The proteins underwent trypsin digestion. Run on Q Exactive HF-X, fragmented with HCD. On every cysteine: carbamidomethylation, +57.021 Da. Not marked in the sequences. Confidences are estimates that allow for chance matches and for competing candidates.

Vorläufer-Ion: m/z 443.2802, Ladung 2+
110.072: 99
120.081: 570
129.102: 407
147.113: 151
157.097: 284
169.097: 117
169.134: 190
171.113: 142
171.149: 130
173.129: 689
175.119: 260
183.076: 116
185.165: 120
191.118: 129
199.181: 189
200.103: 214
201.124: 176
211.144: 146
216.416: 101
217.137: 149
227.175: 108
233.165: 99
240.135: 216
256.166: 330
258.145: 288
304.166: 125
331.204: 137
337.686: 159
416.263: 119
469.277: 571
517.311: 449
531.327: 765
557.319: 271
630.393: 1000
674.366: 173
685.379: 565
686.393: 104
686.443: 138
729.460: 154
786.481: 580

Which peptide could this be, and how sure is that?
VGVVSLGVR [0.99]

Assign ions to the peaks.
y1 175.12
y3 331.20
y5 531.33
y6 630.39
y7 729.46
y8 786.48
b2 157.10
b3 256.17
a2 129.10
int SLG-H2O 240.14
int SLG 258.15